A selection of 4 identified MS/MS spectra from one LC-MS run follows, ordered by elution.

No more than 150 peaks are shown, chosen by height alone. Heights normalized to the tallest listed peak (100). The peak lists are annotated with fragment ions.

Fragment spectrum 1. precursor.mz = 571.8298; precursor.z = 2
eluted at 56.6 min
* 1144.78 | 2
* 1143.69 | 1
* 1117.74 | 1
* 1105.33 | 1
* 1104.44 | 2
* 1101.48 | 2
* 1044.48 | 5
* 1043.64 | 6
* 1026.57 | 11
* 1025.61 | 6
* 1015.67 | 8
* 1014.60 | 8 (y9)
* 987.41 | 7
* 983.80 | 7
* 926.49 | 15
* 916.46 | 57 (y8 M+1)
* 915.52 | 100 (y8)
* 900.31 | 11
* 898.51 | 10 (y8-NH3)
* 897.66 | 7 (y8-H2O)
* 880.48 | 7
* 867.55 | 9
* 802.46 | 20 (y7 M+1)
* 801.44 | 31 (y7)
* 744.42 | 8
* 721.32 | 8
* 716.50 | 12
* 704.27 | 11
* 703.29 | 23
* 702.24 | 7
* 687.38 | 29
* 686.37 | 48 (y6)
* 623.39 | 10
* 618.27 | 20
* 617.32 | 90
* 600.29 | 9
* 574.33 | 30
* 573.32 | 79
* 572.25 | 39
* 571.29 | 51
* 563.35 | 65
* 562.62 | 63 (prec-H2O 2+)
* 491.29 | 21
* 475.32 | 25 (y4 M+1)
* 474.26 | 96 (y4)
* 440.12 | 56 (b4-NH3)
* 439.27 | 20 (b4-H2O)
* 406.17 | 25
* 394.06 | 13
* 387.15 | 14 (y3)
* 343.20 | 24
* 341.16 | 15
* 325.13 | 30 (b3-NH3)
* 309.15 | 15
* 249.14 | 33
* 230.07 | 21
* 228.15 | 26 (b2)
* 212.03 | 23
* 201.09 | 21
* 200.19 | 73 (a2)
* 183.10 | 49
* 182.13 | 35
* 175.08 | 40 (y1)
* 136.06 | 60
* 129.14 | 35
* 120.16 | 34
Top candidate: QVNDLVSVLR
Match probability: 0.99

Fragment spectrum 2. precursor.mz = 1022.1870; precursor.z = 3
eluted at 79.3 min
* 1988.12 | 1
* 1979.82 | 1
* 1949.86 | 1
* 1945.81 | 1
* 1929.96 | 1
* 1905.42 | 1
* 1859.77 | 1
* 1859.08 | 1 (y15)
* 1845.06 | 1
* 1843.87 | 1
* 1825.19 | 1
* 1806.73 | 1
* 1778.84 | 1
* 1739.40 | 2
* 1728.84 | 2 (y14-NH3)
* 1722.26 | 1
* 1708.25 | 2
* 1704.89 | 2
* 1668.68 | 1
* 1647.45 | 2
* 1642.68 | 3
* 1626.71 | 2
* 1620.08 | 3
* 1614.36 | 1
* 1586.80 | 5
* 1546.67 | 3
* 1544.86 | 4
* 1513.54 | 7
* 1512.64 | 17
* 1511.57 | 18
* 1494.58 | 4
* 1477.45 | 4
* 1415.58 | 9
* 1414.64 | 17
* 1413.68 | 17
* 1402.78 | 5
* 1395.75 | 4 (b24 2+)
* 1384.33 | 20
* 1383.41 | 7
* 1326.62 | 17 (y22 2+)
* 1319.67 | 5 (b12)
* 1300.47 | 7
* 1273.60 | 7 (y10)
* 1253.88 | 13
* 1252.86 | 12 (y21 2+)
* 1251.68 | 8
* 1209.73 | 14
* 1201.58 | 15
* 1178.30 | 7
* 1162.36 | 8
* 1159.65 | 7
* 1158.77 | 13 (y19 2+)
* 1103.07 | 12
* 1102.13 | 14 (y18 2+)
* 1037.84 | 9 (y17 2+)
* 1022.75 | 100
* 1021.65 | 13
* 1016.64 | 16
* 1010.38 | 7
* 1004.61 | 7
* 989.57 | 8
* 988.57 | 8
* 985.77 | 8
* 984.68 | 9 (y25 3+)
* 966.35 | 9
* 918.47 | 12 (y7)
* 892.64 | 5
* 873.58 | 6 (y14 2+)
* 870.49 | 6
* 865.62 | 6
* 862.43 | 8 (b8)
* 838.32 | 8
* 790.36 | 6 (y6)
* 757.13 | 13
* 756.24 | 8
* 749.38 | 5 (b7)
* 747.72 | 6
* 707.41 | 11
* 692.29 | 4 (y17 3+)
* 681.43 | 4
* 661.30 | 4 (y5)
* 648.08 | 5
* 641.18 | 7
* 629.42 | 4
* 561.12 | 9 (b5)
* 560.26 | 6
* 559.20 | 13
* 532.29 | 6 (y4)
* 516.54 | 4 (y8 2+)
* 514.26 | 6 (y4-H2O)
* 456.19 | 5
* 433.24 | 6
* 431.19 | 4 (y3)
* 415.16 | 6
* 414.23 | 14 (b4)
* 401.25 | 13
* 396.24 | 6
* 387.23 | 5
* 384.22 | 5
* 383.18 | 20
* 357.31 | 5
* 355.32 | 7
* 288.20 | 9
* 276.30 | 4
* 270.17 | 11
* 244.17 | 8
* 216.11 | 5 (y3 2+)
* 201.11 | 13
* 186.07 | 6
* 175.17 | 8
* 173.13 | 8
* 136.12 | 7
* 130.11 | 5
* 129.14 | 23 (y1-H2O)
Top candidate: LGKDFSTIESQLQDTQELLQEETRQK
Match probability: 0.99

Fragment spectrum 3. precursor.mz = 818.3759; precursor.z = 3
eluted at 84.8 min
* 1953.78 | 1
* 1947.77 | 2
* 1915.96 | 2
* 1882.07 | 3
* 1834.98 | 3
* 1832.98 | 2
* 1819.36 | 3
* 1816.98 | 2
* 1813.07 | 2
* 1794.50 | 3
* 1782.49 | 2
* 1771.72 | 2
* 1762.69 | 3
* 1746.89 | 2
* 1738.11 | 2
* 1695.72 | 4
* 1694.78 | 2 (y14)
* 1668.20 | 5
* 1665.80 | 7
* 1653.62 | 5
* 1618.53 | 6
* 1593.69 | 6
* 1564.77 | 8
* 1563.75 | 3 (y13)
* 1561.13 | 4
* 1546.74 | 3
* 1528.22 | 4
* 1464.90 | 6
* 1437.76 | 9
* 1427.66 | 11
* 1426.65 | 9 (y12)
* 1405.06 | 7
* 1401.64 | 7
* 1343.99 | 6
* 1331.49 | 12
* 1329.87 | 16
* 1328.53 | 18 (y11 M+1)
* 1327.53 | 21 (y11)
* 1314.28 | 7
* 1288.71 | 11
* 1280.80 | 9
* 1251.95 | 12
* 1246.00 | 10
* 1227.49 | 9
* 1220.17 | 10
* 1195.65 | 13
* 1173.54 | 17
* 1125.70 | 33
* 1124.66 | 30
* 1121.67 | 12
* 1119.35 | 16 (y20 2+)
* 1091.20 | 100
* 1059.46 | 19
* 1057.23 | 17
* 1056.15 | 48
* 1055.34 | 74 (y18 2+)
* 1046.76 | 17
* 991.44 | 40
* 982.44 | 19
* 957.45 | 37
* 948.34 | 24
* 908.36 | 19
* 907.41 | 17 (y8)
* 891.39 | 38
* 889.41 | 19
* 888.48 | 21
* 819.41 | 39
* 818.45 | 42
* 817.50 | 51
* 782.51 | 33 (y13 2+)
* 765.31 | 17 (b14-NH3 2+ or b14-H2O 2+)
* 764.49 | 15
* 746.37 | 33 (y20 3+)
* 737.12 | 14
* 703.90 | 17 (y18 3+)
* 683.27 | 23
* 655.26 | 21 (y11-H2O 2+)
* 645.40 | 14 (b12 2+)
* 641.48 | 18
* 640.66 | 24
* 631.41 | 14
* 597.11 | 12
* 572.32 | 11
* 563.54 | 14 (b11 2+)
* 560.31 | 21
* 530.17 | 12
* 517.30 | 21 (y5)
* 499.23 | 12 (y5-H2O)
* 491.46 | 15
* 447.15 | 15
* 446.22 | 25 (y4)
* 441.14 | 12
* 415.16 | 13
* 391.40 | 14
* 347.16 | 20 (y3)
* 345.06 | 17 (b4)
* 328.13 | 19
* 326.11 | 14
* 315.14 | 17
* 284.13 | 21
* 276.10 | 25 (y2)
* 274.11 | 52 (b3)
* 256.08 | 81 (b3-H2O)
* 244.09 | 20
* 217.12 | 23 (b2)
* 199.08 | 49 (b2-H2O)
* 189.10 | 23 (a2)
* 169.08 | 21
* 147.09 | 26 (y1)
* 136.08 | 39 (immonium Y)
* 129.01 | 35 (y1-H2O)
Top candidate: DTGAPVSMMHVYQEFNEAVAEK
Match probability: 0.98

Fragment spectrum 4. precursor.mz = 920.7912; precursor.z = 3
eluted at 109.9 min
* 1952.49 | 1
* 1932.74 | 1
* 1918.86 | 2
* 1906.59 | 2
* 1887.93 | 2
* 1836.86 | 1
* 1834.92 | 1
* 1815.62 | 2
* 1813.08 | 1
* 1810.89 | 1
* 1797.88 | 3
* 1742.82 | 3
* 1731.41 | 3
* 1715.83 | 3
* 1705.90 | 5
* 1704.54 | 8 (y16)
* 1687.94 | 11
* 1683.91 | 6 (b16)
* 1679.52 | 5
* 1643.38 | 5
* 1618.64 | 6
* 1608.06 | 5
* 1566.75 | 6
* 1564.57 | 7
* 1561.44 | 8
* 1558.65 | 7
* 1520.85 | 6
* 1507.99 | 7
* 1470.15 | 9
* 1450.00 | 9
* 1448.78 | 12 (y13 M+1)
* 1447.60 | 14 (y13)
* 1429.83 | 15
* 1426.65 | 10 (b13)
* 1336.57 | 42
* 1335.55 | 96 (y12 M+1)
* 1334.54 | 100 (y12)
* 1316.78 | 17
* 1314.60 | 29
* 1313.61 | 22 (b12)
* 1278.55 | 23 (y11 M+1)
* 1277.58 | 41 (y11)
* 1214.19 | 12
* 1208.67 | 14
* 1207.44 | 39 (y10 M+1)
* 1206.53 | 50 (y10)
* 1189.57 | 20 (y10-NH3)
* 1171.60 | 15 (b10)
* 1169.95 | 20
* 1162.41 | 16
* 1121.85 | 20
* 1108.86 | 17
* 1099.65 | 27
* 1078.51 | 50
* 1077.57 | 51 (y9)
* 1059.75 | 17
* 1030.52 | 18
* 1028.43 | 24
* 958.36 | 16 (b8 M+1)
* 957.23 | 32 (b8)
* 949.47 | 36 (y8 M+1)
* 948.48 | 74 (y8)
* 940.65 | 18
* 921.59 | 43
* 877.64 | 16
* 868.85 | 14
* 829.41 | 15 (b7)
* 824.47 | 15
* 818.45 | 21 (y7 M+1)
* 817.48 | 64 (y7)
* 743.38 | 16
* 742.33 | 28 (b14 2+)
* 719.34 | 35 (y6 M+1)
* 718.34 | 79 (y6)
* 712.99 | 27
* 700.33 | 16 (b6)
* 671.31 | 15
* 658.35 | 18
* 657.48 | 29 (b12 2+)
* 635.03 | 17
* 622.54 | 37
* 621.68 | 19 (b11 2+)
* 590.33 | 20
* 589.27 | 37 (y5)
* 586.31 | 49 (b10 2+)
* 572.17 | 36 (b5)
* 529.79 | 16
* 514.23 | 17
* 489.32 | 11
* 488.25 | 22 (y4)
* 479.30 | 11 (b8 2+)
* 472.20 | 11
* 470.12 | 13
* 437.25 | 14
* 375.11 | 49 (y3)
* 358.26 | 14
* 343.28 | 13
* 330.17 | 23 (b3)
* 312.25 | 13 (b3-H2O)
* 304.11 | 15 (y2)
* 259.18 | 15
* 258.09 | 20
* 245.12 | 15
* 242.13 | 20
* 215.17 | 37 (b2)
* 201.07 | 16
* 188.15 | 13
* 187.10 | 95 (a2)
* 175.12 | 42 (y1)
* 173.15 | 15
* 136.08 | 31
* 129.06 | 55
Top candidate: TIDELKEQVDAALGAEEMVETLAER
Match probability: 0.99

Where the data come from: Source species: Xenopus laevis. Sample conditions: material: egg extract; extract: biotinylated H3.3 N-terminal tail peptide pull-down, streptavidin beads. Cleavage enzyme: trypsin. Instrument used: Orbitrap Fusion. Fragmentation used: HCD. Expect fragment mass errors of up to 0.5 m/z.